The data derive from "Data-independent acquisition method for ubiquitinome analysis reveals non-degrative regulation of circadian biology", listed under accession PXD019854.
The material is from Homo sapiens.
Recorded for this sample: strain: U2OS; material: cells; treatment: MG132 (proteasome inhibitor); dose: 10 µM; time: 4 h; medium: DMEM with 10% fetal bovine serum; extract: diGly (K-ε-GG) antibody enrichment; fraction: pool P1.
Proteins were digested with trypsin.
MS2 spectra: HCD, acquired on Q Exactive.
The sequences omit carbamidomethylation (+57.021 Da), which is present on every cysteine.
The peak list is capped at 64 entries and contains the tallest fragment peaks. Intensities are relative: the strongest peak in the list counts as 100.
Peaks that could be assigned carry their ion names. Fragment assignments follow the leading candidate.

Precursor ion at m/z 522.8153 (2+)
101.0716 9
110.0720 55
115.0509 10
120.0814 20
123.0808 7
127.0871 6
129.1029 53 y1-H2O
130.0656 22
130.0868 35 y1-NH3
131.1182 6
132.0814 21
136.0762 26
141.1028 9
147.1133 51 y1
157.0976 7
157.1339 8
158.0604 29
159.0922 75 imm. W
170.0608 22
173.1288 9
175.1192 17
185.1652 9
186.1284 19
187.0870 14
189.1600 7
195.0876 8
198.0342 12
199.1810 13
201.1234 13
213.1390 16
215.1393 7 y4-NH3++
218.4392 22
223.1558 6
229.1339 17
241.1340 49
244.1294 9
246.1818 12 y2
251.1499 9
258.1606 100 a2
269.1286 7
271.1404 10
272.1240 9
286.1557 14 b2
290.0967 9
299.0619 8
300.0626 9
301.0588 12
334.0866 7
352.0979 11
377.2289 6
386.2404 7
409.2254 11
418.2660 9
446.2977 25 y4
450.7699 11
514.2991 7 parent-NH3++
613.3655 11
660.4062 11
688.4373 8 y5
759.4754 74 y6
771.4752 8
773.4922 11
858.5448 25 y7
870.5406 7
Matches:
* WVAK(gg)SLVK	0.99
Mods: a diglycine remnant of ubiquitin on K4 | Chemical formula: C49H81N13O12 | Precursor mass error: +3.1 ppm | Explained intensity: 42% | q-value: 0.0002